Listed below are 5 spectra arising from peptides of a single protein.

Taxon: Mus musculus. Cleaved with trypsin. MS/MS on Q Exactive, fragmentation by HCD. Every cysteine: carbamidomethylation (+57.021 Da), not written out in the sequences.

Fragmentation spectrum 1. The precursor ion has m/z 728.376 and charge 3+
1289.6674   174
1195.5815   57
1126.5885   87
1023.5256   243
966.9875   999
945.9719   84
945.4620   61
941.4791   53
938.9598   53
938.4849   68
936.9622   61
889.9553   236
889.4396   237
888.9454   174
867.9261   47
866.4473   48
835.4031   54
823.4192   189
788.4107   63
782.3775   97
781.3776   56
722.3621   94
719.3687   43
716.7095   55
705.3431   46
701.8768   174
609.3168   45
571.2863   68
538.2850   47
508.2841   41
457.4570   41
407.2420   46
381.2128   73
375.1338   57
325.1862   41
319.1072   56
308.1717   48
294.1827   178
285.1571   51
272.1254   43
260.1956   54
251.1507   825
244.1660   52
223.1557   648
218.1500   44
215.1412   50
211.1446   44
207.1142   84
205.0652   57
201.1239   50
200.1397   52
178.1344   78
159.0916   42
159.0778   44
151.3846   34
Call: HLGVMAGDIYSVFRNAASFK, 0.99
Peak identities: y18 2+ at 966.9875; b2 at 251.1507; a2 at 223.1557; y19 2+ at 1023.5256; y16 2+ iso1 at 889.4396; y15 2+ at 823.4192; y2 at 294.1827; y12 2+ at 701.8768; y11 at 1289.6674; y16 2+ at 888.9454; prec-H2O 3+ at 722.3621; y10 at 1126.5885; b18 2+ iso1 at 945.9719; y3 at 381.2128; y17 2+ at 938.4849; b18-NH3 2+ at 936.9622; b18 2+ at 945.4620; int MAGD at 375.1338; b8 at 781.3776; b3 at 308.1717; b16 2+ at 866.4473; b5 at 538.2850; b4 at 407.2420; b6 at 609.3168; int AS at 159.0778

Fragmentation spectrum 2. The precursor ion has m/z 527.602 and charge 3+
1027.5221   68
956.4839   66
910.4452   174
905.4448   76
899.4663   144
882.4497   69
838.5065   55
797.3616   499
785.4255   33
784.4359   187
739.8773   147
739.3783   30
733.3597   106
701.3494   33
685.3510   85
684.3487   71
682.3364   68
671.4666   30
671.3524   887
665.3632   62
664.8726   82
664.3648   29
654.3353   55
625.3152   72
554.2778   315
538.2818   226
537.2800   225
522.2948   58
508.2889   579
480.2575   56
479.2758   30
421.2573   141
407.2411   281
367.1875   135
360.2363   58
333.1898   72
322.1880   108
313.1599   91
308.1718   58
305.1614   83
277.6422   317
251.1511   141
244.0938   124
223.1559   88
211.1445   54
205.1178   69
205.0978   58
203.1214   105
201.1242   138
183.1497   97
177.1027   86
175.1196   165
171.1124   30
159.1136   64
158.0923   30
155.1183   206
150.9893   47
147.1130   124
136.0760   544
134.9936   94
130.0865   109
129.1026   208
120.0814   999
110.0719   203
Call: HLGVM(+15.99)AGDIYSVFR, 0.99
Peak identities: Imm-F at 120.0814; y5 at 671.3524; y4 at 508.2889; Imm-Y at 136.0760; b8 at 797.3616; b5 2+ at 277.6422; b5 at 554.2778; b4 at 407.2411; Imm-H at 110.0719; y6 at 784.4359; b9 at 910.4452; y1 at 175.1196; y7 at 899.4663; y3 at 421.2573; b2 at 251.1511; int AGD at 244.0938; y2 at 322.1880; b8-CH4SO at 733.3597; b6 2+ at 313.1599; a2 at 223.1559; y2-NH3 at 305.1614; b6 at 625.3152; a9 at 882.4497; b7 at 682.3364; y9 at 1027.5221; y8 at 956.4839; b3 at 308.1718; int LG at 171.1124; y1-NH3 at 158.0923

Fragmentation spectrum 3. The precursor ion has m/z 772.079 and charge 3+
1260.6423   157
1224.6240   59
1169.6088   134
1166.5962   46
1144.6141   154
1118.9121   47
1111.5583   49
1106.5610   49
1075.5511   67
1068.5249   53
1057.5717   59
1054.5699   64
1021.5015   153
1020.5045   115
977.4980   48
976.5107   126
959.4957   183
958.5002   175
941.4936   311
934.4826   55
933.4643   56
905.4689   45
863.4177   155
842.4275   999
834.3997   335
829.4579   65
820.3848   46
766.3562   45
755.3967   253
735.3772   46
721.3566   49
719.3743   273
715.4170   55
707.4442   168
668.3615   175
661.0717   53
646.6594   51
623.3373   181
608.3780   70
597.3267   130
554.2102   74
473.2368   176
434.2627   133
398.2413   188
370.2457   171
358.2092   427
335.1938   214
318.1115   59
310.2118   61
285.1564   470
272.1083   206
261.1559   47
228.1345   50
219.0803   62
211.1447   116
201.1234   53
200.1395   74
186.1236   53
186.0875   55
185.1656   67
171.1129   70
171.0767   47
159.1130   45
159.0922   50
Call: VANLPLVSSTYDLVSSAYVSTK, 0.99
Peak identities: y8 at 842.4275; b3 at 285.1564; y9 at 941.4936; y7 at 755.3967; y3 at 335.1938; b4 at 398.2413; y6 at 668.3615; a4 at 370.2457; b7 at 707.4442; b12 at 1260.6423; y11 at 1169.6088; y4 at 434.2627; y5 at 597.3267; int LP at 211.1447; int NL-CO at 200.1395; b2 at 171.1129; b6 at 608.3780; y10 at 1054.5699; int PLV at 310.2118; int AN at 186.0875; int NL at 228.1345; y3-H2O 2+ at 159.0922
Looks chimeric with: GTMLGKIEFEGQSVDFVDPNK (3+), giving y2 at 261.1559; y3 at 358.2092; y4 at 473.2368; y6 at 719.3743; y7 at 834.3997; y8 at 933.4643; y9 at 1020.5045; b10 at 1106.5610

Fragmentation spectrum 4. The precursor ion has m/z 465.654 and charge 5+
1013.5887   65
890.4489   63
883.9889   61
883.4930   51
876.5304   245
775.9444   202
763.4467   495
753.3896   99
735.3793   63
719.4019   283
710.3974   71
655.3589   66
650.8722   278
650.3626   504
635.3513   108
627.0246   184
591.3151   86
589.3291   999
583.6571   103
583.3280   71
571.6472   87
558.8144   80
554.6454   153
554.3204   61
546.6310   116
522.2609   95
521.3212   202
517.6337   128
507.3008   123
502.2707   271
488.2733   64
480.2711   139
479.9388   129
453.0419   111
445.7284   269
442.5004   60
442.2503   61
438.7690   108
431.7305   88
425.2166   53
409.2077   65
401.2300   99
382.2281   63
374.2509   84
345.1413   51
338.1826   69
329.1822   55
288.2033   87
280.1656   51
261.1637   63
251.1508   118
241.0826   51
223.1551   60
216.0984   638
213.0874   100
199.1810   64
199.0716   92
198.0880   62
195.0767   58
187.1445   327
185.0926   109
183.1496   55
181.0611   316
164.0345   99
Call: SQETISQLHSTVHLIEFARK, 0.99
Peak identities: y15 3+ at 589.3291; b2 at 216.0984; y5 at 650.3626; y6 at 763.4467; y12 2+ at 719.4019; y11 2+ at 650.8722; y7 at 876.5304; y4 at 521.3212; y13 2+ at 775.9444; y16 3+ at 627.0246; y12 3+ iso1 at 480.2711; y12 3+ at 479.9388; y13 3+ at 517.6337; y8 2+ at 507.3008; int LH at 251.1508; y7 2+ at 438.7690; b2-NH3 at 199.0716; y3 at 374.2509; y12-H2O 2+ at 710.3974; int LHS at 338.1826; y8 at 1013.5887; y6 2+ at 382.2281; y4 2+ at 261.1637; b2-H2O at 198.0880; y15 2+ iso1 at 883.9889; int LH-CO at 223.1551; int ISQ at 329.1822; int HSTV at 425.2166; y15 2+ at 883.4930; b3 at 345.1413

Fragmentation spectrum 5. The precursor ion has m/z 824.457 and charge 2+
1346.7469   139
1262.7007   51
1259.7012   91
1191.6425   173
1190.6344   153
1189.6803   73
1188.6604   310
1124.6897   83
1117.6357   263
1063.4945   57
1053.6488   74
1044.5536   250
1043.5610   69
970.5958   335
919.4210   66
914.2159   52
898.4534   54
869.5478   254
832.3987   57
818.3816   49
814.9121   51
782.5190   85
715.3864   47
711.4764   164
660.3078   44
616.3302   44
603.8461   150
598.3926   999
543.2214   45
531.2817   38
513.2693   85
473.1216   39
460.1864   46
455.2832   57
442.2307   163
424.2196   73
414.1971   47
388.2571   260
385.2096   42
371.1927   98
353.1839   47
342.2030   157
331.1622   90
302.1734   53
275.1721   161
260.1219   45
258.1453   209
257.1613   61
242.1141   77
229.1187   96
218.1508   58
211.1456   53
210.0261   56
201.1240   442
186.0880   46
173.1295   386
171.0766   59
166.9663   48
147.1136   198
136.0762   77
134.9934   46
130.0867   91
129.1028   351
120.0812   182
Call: TVTSAAM(+15.99)TSALPIIQK, 0.99
Peak identities: y5 at 598.3926; b2 at 201.1240; a2 at 173.1295; y1-H2O at 129.1028; y9 at 970.5958; y11 at 1188.6604; y10 at 1117.6357; y3 at 388.2571; y8 at 869.5478; y2-NH3 at 258.1453; y1 at 147.1136; y6 at 711.4764; b5-H2O at 442.2307; y2 at 275.1721; y13 at 1346.7469; b4-H2O at 371.1927; y12 at 1259.7012; y1-NH3 at 130.0867; int TSAA at 331.1622; y7 at 782.5190; b6-H2O at 513.2693; b10-H2O at 919.4210; y2-H2O at 257.1613; int LP at 211.1456; b3 at 302.1734; y14-H2O 2+ at 715.3864; b7-H2O at 660.3078; b6 at 531.2817

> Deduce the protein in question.
Perilipin-2 (Plin2, P43883).

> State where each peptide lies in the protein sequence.
VANLPLVSSTYDLVSSAYVSTK (16-37), TVTSAAMTSALPIIQK (56-71), SQETISQLHSTVHLIEFARK (244-263), HLGVMAGDIYSVFR (343-356), HLGVMAGDIYSVFRNAASFK (343-362).

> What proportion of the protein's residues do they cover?
18% of the sequence (78 out of 425 residues).